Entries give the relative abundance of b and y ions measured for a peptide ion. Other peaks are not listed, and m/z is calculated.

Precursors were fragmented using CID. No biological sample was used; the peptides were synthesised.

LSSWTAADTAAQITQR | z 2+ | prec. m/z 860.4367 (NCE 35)
303.1775 / 1000 [y(2)]
404.2252 / 6098 [y(3)]
474.2347 / 300 [b(4)]
517.3093 / 6298 [y(4)]
575.2824 / 500 [b(5)]
623.8229 / 200 [y(12)(2+)]
645.3679 / 6699 [y(5)]
646.3195 / 2500 [b(6)]
716.4050 / 9999 [y(6)]
717.3566 / 3798 [b(7)]
760.3786 / 900 [y(14)(2+)]
787.4421 / 4899 [y(7)]
803.8947 / 300 [y(15)(2+)]
832.3835 / 1800 [b(8)]
888.4897 / 5698 [y(8)]
933.4312 / 1500 [b(9)]
1003.5167 / 9701 [y(9)]
1004.4683 / 5698 [b(10)]
1074.5538 / 9301 [y(10)]
1075.5055 / 5097 [b(11)]
1145.5909 / 6401 [y(11)]
1203.5641 / 2900 [b(12)]
1246.6385 / 4499 [y(12)]
1316.6481 / 3701 [b(13)]
1417.6958 / 1100 [b(14)]
1432.7179 / 200 [y(13)]
1545.7544 / 800 [b(15)]

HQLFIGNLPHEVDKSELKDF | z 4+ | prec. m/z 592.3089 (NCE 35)
261.6497 / 400 [y(4)(2+)]
263.6423 / 200 [b(4)(2+)]
266.1248 / 700 [b(2)]
281.1132 / 200 [y(2)]
320.1843 / 100 [b(5)(2+)]
348.6950 / 200 [b(6)(2+)]
360.8572 / 400 [y(9)(3+)]
369.6871 / 400 [y(6)(2+)]
379.2088 / 400 [b(3)]
405.7165 / 200 [b(7)(2+)]
409.2082 / 500 [y(3)]
429.5595 / 100 [b(11)(3+)]
433.7346 / 700 [y(7)(2+)]
449.5577 / 500 [y(11)(3+)]
462.2585 / 1100 [b(8)(2+)]
481.9087 / 3200 [y(12)(3+)]
491.2480 / 200 [y(8)(2+)]
500.9247 / 200 [b(13)(3+)]
510.7849 / 500 [b(9)(2+)]
519.6033 / 600 [y(13)(3+)]
522.2922 / 1500 [y(4)]
526.2772 / 2099 [b(4)]
540.7822 / 700 [y(9)(2+)]
543.6230 / 600 [b(14)(3+)]
557.6177 / 600 [y(14)(3+)]
572.6337 / 800 [b(15)(3+)]
576.6248 / 1400 [y(15)(3+)]
579.3143 / 1000 [b(10)(2+)]
605.3035 / 400 [y(10)(2+)]
614.3195 / 900 [y(16)(3+)]
615.6478 / 1000 [b(16)(3+)]
639.3613 / 1800 [b(5)]
643.8356 / 800 [b(11)(2+)]
651.3348 / 500 [y(5)]
653.3425 / 100 [b(17)(3+)]
663.3423 / 1000 [y(17)(3+)]
673.8329 / 1100 [y(11)(2+)]
693.3699 / 800 [b(12)(2+)]
696.3828 / 2199 [b(6)]
701.0370 / 2400 [y(18)(3+)]
722.3594 / 9999 [y(12)(2+)]
734.3832 / 4299 [b(19)(3+)]
738.3668 / 3300 [y(6)]
743.7232 / 700 [y(19)(3+)]
750.8834 / 1700 [b(13)(2+)]
778.9014 / 700 [y(13)(2+)]
810.4257 / 2700 [b(7)]
814.9308 / 1600 [b(14)(2+)]
835.9229 / 1000 [y(14)(2+)]
864.4336 / 3999 [y(15)(2+)]
866.4618 / 400 [y(7)]
920.9756 / 2199 [y(16)(2+)]
923.5098 / 1200 [b(8)]
979.5101 / 100 [b(17)(2+)]
981.4888 / 100 [y(8)]
994.5098 / 700 [y(17)(2+)]
1080.5571 / 100 [y(9)]
1209.5997 / 200 [y(10)]

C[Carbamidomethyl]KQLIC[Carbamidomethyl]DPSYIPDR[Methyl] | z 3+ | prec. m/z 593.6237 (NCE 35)
189.1346 / 500 [y(1)]
201.1108 / 300 [y(3)(2+)]
257.6528 / 300 [y(4)(2+)]
265.6414 / 100 [b(4)(2+)]
289.1329 / 600 [b(2)]
304.1616 / 200 [y(2)]
322.1834 / 300 [b(5)(2+)]
339.1845 / 300 [y(5)(2+)]
382.7005 / 200 [y(6)(2+)]
401.2143 / 6000 [y(3)]
402.1988 / 2500 [b(6)(2+)]
417.1915 / 400 [b(3)]
431.2269 / 9999 [y(7)(2+)]
459.7122 / 6201 [b(7)(2+)]
488.7404 / 2099 [y(8)(2+)]
508.2386 / 900 [b(8)(2+)]
514.2984 / 3000 [y(4)]
530.2755 / 1700 [b(4)]
551.7546 / 1600 [b(9)(2+)]
568.7557 / 2600 [y(9)(2+)]
625.2977 / 1500 [y(10)(2+)]
633.2863 / 1400 [b(10)(2+)]
643.3596 / 3100 [b(5)]
677.3617 / 2400 [y(5)]
689.8283 / 4799 [b(11)(2+)]
738.3547 / 300 [b(12)(2+)]
745.8690 / 1300 [y(12)(2+)]
764.3937 / 1100 [y(6)]
795.8682 / 400 [b(13)(2+)]
803.3903 / 1899 [b(6)]
809.9165 / 100 [y(13)(2+)]
861.4465 / 3100 [y(7)]
918.4172 / 3899 [b(7)]
976.4734 / 1000 [y(8)]
1102.5020 / 100 [b(9)]
1136.5040 / 200 [y(9)]
1265.5653 / 100 [b(10)]

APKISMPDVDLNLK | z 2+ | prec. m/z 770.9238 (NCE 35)
260.1969 / 200 [y(2)]
297.1921 / 800 [b(3)]
374.2398 / 400 [y(3)]
410.2762 / 2400 [b(4)]
470.2520 / 100 [b(9)(2+)]
487.3239 / 1600 [y(4)]
497.3082 / 900 [b(5)]
566.2894 / 100 [y(10)(2+)]
584.3076 / 200 [b(11)(2+)]
602.3508 / 600 [y(5)]
622.8314 / 200 [y(11)(2+)]
628.3487 / 4899 [b(6)]
641.3290 / 100 [b(12)(2+)]
686.8788 / 9999 [y(12)(2+)]
697.8710 / 500 [b(13)(2+)]
701.4192 / 1300 [y(6)]
725.4014 / 300 [b(7)]
735.4053 / 1500 [y(13)(2+)]
816.4462 / 300 [y(7)]
840.4284 / 700 [b(8)]
913.4989 / 8700 [y(8)]
939.4968 / 400 [b(9)]
1044.5394 / 1999 [y(9)]
1054.5238 / 1400 [b(10)]
1131.5714 / 7201 [y(10)]
1167.6078 / 400 [b(11)]
1244.6555 / 2700 [y(11)]
1281.6508 / 300 [b(12)]
1372.7505 / 300 [y(12)]
1394.7349 / 400 [b(13)]

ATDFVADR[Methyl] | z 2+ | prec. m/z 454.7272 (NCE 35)
173.0921 / 1999 [b(2)]
189.1346 / 600 [y(1)]
288.1190 / 1700 [b(3)]
304.1616 / 1700 [y(2)]
368.6848 / 1000 [y(6)(2+)]
375.1987 / 9999 [y(3)]
419.2087 / 1000 [y(7)(2+)]
435.1874 / 3300 [b(4)]
474.2671 / 7099 [y(4)]
534.2559 / 5200 [b(5)]
605.2930 / 1100 [b(6)]
621.3355 / 3798 [y(5)]
720.3199 / 300 [b(7)]
736.3624 / 8998 [y(6)]
837.4101 / 100 [y(7)]

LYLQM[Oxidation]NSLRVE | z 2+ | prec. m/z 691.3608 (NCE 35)
247.1288 / 800 [y(2)]
277.1547 / 1800 [b(2)]
390.2387 / 800 [b(3)]
403.2299 / 4099 [y(3)]
496.7451 / 1100 [y(8)(2+)]
516.3140 / 1600 [y(4)]
518.2973 / 600 [b(4)]
553.2872 / 6801 [y(9)(2+)]
568.3000 / 9999 [b(9)(2+)]
603.3461 / 4799 [y(5)]
617.8343 / 6801 [b(10)(2+)]
634.8188 / 1600 [y(10)(2+)]
665.3327 / 1400 [b(5)]
717.3890 / 1999 [y(6)]
779.3756 / 400 [b(6)]
864.4244 / 2500 [y(7)]
866.4077 / 900 [b(7)]
979.4918 / 1600 [b(8)]
992.4830 / 2300 [y(8)]
1105.5670 / 2400 [y(9)]
1135.5929 / 2199 [b(9)]
1234.6613 / 300 [b(10)]

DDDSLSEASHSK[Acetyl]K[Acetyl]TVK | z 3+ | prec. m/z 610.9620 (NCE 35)
231.0612 / 700 [b(2)]
346.0881 / 500 [b(3)]
347.2289 / 100 [y(3)]
433.1201 / 800 [b(4)]
456.2691 / 300 [y(7)(2+)]
499.7851 / 700 [y(8)(2+)]
517.3344 / 200 [y(4)]
529.2071 / 400 [b(10)(2+)]
535.3036 / 900 [y(9)(2+)]
546.2042 / 1000 [b(5)]
572.7231 / 100 [b(11)(2+)]
599.8250 / 1400 [y(10)(2+)]
633.2362 / 200 [b(6)]
643.3409 / 9999 [y(11)(2+)]
699.8830 / 3701 [y(12)(2+)]
743.3990 / 3300 [y(13)(2+)]
774.4720 / 100 [y(6)]
793.3525 / 200 [b(14)(2+)]
800.9125 / 6098 [y(14)(2+)]
833.3159 / 200 [b(8)]
858.4260 / 100 [y(15)(2+)]
920.3480 / 100 [b(9)]

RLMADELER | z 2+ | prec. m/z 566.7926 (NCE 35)
175.1190 / 2099 [y(1)]
270.1924 / 200 [b(2)]
273.6477 / 100 [y(4)(2+)]
304.1616 / 200 [y(2)]
401.2329 / 400 [b(3)]
415.2155 / 100 [b(7)(2+)]
417.2456 / 2800 [y(3)]
472.2701 / 600 [b(4)]
479.7368 / 200 [b(8)(2+)]
488.7420 / 100 [y(8)(2+)]
546.2882 / 9799 [y(4)]
587.2970 / 9999 [b(5)]
661.3151 / 700 [y(5)]
716.3396 / 4499 [b(6)]
732.3522 / 700 [y(6)]
829.4236 / 2099 [b(7)]
863.3928 / 1400 [y(7)]
958.4662 / 7699 [b(8)]
976.4768 / 2199 [y(8)]

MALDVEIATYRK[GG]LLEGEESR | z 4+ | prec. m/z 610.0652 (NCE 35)
175.1190 / 200 [y(1)]
203.0849 / 500 [b(2)]
262.1510 / 200 [y(2)]
316.1689 / 200 [b(3)]
391.1936 / 200 [y(3)]
410.1958 / 100 [y(7)(2+)]
431.1959 / 200 [b(4)]
502.5975 / 100 [b(12)(3+)]
520.2361 / 200 [y(4)]
530.2643 / 200 [b(5)]
532.2776 / 200 [y(12)(3+)]
555.9567 / 200 [y(13)(3+)]
577.2576 / 1300 [y(5)]
577.9869 / 500 [b(14)(3+)]
587.8068 / 300 [y(9)(2+)]
593.6514 / 500 [y(14)(3+)]
636.6656 / 400 [y(15)(3+)]
659.3069 / 300 [b(6)]
665.8573 / 400 [y(10)(2+)]
669.6884 / 1200 [y(16)(3+)]
706.3002 / 1200 [y(6)]
708.0307 / 1000 [y(17)(3+)]
726.0367 / 100 [b(18)(3+)]
745.7253 / 9999 [y(18)(3+)]
747.3890 / 400 [y(11)(2+)]
753.3927 / 100 [b(12)(2+)]
769.4044 / 6298 [y(19)(3+)]
772.3909 / 200 [b(7)]
797.9128 / 1000 [y(12)(2+)]
809.9347 / 200 [b(13)(2+)]
819.3843 / 700 [y(7)]
833.4314 / 900 [y(13)(2+)]
843.4280 / 100 [b(8)]
866.4767 / 100 [b(14)(2+)]
889.9734 / 400 [y(14)(2+)]
932.4683 / 100 [y(8)]
954.4947 / 600 [y(15)(2+)]
1004.0289 / 100 [y(16)(2+)]
1061.5424 / 200 [y(17)(2+)]

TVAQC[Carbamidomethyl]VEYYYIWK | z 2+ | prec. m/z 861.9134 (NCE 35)
272.1605 / 400 [b(3)]
333.1921 / 2099 [y(2)]
400.2191 / 500 [b(4)]
446.2762 / 1600 [y(3)]
532.7580 / 200 [y(7)(2+)]
560.2497 / 1000 [b(5)]
609.3395 / 5297 [y(4)]
659.3181 / 1100 [b(6)]
662.3076 / 800 [y(9)(2+)]
726.3369 / 3501 [y(10)(2+)]
761.8554 / 9999 [y(11)(2+)]
772.4028 / 3798 [y(5)]
788.3607 / 1500 [b(7)]
811.3896 / 900 [y(12)(2+)]
935.4662 / 4199 [y(6)]
951.4241 / 900 [b(8)]
1064.5088 / 6699 [y(7)]
1114.4874 / 900 [b(9)]
1163.5771 / 3999 [y(8)]
1277.5507 / 600 [b(10)]
1323.6078 / 5200 [y(9)]
1390.6348 / 900 [b(11)]
1451.6664 / 800 [y(10)]
1522.7035 / 1899 [y(11)]
1576.7141 / 500 [b(12)]

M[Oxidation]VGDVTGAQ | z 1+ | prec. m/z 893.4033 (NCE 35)
376.1827 / 1400 [y(4)]
419.1595 / 800 [b(4)]
475.2511 / 300 [y(5)]
518.2279 / 1400 [b(5)]
619.2756 / 1999 [b(6)]
647.2995 / 1700 [y(7)]
676.2971 / 1500 [b(7)]
746.3679 / 700 [y(8)]
747.3342 / 9999 [b(8)]